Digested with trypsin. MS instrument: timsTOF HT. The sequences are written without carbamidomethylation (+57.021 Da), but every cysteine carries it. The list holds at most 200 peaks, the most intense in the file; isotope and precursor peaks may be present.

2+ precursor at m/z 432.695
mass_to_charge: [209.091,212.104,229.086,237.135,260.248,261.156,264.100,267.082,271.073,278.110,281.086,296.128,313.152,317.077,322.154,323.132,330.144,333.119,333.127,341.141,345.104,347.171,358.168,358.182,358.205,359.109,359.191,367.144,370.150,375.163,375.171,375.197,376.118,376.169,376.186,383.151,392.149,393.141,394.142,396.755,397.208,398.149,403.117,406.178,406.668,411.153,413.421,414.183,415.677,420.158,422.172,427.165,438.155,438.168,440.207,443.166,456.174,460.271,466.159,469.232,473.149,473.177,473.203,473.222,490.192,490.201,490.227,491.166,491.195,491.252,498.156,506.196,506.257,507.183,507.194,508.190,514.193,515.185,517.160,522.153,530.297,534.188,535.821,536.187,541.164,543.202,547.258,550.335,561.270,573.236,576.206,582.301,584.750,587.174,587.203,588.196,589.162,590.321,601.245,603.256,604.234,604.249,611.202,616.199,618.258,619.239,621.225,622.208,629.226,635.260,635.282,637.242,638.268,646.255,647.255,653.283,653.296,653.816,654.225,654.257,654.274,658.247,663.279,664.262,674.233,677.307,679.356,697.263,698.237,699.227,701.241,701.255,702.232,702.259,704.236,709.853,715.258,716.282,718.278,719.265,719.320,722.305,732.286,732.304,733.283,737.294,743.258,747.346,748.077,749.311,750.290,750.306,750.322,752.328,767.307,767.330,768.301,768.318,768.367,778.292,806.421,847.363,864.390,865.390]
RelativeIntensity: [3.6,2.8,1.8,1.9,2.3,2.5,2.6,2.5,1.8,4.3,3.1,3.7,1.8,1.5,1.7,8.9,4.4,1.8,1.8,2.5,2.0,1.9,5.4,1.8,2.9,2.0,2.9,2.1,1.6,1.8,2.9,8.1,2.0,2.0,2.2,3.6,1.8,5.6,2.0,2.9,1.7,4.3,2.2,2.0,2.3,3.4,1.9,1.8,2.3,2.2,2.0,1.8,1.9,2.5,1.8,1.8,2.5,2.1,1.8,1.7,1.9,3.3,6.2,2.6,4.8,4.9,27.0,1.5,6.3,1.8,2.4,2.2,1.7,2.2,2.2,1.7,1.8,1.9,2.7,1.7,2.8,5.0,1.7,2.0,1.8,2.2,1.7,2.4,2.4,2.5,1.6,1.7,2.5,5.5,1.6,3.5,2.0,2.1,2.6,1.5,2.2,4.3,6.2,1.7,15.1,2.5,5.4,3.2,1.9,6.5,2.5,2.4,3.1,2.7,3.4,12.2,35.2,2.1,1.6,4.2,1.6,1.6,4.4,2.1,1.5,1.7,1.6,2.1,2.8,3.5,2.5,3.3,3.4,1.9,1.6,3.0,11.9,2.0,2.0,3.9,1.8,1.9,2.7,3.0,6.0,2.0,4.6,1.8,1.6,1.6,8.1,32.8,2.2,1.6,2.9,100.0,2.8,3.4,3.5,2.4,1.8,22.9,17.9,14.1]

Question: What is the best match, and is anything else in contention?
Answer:
1. PNYDNNK: 95%

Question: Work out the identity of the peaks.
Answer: 212.104: b2, 261.156: y2, 347.171: a3, 358.168: y3-NH3, 375.171: b3, 375.197: y3, 393.141: internal NYD, 394.142: internal NYD isotope, 473.203: y4-NH3, 490.192: b4, 490.227: y4, 507.183: internal NYDN, 587.203: b5-NH3, 604.234: b5, 635.282: y5-H2O, 653.283: y5, 701.255: b6-NH3, 702.259: b6-NH3 isotope, 718.278: b6, 749.311: y6-H2O, 750.306: y6-NH3, 767.330: y6

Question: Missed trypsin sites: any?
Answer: None were missed.

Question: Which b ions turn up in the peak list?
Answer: b2, b3, b4, b5 and b6.

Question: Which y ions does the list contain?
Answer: y2, y3, y4, y5 and y6.

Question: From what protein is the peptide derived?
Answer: T9SS C-terminal target domain-containing protein (D1631_17415, A0A3M7TKL3), residues 130 to 136 (other genes whose proteins hold it: 1).